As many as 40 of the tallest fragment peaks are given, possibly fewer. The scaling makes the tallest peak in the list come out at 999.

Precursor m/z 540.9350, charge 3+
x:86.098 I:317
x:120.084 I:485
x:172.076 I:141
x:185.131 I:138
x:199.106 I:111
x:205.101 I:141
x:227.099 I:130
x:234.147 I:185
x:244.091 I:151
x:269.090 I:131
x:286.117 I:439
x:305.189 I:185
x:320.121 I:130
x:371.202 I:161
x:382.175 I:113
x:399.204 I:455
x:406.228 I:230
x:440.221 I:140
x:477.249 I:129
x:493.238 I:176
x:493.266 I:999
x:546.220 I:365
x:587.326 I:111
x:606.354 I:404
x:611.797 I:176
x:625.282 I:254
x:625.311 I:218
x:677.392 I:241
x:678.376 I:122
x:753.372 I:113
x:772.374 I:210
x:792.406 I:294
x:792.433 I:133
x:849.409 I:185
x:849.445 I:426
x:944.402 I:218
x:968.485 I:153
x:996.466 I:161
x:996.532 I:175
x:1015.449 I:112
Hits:
#1 NGNLPEFGDAISTASK (confidence 99%)
Molecular formula: C69H109N19O26 | Monoisotopic mass: 1619.7791 Da | Error: +2.5 ppm | Matched intensity: 73% | Cleavages seen: 12 of 15 | Source protein: Talin-1 (TLN1, Q9Y490) | Species: Homo sapiens | Measured neutral mass: 1619.783 Da | Order not fixed by the main ion series: N1-G2, P5-E6, S15-K16
Labelled peaks:
- y2, 234.147
- y3, 305.189
- y4, 406.228
- y5, 493.266
- y6, 606.354
- y7, 677.392
- y8, 792.406
- y9, 849.445
- y12²⁺, 611.797
- b2, 172.076
- b3, 286.117
- b4, 399.204
- b6, 625.282
- b7, 772.374
- b9, 944.402
- b10, 1015.449
- b3-NH3, 269.090
- b4-NH3, 382.175
- int AI, 185.131
- int FG, 205.101
- int PEFGD, 546.220
- L/I immonium, 86.098
- F immonium, 120.084

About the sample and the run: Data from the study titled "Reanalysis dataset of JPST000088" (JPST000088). Source species: Homo sapiens. Protease for the digest: trypsin. Data were collected on TripleTOF 5600.